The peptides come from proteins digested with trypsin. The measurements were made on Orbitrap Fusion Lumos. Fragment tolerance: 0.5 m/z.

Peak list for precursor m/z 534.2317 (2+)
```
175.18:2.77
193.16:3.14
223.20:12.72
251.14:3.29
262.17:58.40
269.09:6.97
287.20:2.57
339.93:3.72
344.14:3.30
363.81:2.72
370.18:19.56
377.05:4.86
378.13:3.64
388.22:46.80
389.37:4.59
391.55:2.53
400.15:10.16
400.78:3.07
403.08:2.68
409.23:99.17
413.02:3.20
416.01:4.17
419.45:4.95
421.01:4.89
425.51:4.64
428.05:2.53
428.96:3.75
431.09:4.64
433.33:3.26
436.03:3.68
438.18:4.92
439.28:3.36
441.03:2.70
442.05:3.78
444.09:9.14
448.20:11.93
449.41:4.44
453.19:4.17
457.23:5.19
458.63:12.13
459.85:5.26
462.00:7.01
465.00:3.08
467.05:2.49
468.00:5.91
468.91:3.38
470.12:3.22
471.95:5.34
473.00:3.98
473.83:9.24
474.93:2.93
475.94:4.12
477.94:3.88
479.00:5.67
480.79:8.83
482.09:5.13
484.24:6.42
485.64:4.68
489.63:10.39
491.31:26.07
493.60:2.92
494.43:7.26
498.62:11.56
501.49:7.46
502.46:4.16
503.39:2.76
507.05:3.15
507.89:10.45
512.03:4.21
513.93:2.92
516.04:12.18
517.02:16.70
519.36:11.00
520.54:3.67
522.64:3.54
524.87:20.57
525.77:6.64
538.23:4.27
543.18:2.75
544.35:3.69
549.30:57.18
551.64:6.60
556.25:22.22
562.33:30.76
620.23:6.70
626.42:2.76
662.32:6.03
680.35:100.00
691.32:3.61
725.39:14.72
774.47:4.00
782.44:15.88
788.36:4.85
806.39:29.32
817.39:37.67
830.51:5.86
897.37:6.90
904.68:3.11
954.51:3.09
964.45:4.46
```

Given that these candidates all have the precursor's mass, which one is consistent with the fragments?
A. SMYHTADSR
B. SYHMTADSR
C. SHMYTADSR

B.

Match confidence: 99%
Annotation:
ion	m/z
y6	680.35
y7^2	409.23
y2	262.17
y5	549.30
b3	388.22
y7	817.39
b7	806.39
b3-H2O	370.18
a2	223.20
y4	448.20
b4	519.36
b5	620.23
y6-H2O	662.32
b7-H2O	788.36
b3 M+1	389.37
b4 M+1	520.54
b6	691.32
b2	251.14
y1	175.18